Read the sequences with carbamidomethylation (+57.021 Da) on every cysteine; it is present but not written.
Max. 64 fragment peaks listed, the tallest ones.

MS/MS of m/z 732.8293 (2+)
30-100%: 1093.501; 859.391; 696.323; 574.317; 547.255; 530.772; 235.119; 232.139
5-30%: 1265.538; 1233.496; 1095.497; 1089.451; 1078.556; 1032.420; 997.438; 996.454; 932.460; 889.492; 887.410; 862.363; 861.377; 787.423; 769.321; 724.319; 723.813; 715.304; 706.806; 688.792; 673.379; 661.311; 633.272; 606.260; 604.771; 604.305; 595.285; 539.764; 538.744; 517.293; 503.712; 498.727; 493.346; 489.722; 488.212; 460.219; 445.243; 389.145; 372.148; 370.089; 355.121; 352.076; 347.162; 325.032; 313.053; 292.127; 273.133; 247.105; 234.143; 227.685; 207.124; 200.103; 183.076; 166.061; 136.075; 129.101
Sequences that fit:
* AQGDPHYTTFDGR [0.99]
Modified residues: none
Calculated monoisotopic mass: 1463.6430 Da
Error: +0.7 ppm
Bonds covered: 9 of 12
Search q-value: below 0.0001
Organism: Homo sapiens
Observed mass: 1463.644 Da
Stretches of unproven order: A1-Q2, T9-F10, G12-R13
Marked peaks: 232.139 = y2, 347.162 = y3, 595.285 = y5, 696.323 = y6, 859.391 = y7, 996.454 = y8, 498.727 = y8 2+, 1093.501 = y9, 547.255 = y9 2+, 604.771 = y10 2+, 1265.538 = y11, 633.272 = y11 2+, 200.103 = b2, 372.148 = b4, 606.260 = b6, 769.321 = b7, 1233.496 = b11, 489.722 = y8-H2O 2+, 538.744 = y9-NH3 2+, 688.792 = y12-NH3 2+, 183.076 = b2-NH3, 355.121 = b4-NH3, 723.813 = prec-H2O 2+, 724.319 = prec-NH3 2+, 207.124 = int PH-CO, 235.119 = int PH, 136.075 = imm(Y)

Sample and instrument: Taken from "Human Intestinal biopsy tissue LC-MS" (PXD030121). Organism(s): Homo sapiens. The enzyme used for digestion was trypsin. For these measurements the instrument was Orbitrap Exploris 480 and fragmentation was done by HCD.